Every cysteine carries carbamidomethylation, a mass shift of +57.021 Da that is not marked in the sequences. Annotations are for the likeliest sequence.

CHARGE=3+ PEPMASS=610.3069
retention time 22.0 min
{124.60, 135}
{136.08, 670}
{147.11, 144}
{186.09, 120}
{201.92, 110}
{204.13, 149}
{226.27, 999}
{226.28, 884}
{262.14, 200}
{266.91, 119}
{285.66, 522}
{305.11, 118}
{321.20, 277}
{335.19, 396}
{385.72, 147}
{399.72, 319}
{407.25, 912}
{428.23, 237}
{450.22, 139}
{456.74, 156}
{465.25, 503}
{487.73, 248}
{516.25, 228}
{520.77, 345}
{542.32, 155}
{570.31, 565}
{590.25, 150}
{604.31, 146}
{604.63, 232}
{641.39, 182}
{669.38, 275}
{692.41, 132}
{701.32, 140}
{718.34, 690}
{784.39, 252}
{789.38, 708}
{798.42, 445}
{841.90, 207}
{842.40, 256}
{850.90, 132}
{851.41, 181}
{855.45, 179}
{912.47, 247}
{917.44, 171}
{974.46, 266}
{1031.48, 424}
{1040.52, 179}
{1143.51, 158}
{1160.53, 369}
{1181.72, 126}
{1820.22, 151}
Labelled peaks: 147.11 y1+, 262.14 y2+, 718.34 y6+, 789.38 y7+, 917.44 y8+, 974.46 y9+, 487.73 y9++, 1031.48 y10+, 516.25 y10++, 1160.53 y11+, 407.25 b3+, 204.13 b3++, 570.31 b4+, 285.66 b4++, 669.38 b5+, 335.19 b5++, 798.42 b6+, 399.72 b6++, 855.45 b7+, 428.23 b7++, 912.47 b8+, 456.74 b8++, 1040.52 b9+, 520.77 b9++, 784.39 b14++, 841.90 b15++, 701.32 y6-NH3+, 450.22 y8-H2O++, 1143.51 y11-NH3+, 542.32 a4+, 641.39 a5+, 604.31 parent-H2O+++, 604.63 parent-NH3+++, 186.09 internal-GQ, 136.08 immonium Y, 842.40 b15++ 13C
Best candidate: RLHYVEGGQAGNREDK
Match probability: 99%
Elemental formula: C76H121N27O26
Calculated mass: 1827.8976 Da
Error: +0.7 ppm
Matched intensity: 73%
Backbone bonds with an ion: 10 of 15
Protein: 60S ribosomal protein L7 (CHLRE_12g537800v5, A0A2K3D598)
Protein positions: 215-230
Taxon: Chlamydomonas reinhardtii
Residues the ladder does not order: R1-H3, G11-E14

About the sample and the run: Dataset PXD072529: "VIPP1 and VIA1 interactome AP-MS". Organisms in this study: Synechocystis sp. PCC 6803 and Chlamydomonas reinhardtii. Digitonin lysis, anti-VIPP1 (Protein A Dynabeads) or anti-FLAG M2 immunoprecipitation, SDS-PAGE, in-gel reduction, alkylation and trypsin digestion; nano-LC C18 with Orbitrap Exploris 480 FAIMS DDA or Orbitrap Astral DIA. Conditions of this sample: extract: co-immunoprecipitation eluate, in-gel trypsin digest. Proteins were cut into peptides with trypsin. The experiment used HCD for fragmentation.